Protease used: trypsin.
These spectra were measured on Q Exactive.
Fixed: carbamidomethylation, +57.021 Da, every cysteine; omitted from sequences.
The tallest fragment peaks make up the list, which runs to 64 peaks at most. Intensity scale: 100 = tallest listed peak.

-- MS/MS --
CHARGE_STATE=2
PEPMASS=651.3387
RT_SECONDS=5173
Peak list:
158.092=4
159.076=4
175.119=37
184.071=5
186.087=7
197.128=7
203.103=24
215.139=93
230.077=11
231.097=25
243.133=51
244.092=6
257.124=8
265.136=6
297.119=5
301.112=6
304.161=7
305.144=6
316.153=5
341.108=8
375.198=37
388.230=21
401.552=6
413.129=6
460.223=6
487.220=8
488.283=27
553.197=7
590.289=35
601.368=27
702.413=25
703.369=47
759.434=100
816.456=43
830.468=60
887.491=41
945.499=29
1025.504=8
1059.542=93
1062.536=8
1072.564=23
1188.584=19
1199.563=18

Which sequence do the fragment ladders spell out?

The precursor sits at m/z 651.3387 with charge 2+, so the neutral mass is 1300.663 Da.

Starting from water plus a proton (19.018), the y series reads from the C-terminus:
y1 175.119: +156.101 = R
y2 304.161: +129.042 = E
y3 375.198: +71.037 = A
y4 488.283: +113.085 = L/I
y5 601.368: +113.085 = L/I
y6 702.413: +101.045 = T
y7 759.434: +57.021 = G
y8 830.468: +71.034 = A
y9 945.499: +115.031 = D
y10 1059.542: +114.043 = N
y11 1188.584: +129.042 = E
From the final y ion to the full peptide (MH+): 113.09 = L/I

The assignment is LENDAGTLIAER, and calculation gives its mass as 1300.662 Da. Telling L from I takes more than these masses.

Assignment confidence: high, 99%
Fragment ions:
m/z 158.09: y1-NH3
m/z 159.08: int. GT
m/z 175.12: y1
m/z 215.14: a2
m/z 230.08: int. ND
m/z 243.13: b2
m/z 244.09: int. EN
m/z 301.11: int. NDA
m/z 304.16: y2
m/z 375.20: y3
m/z 488.28: y4
m/z 601.37: y5
m/z 702.41: y6
m/z 759.43: y7
m/z 830.47: y8
m/z 945.50: y9
m/z 1059.54: y10
m/z 1188.58: y11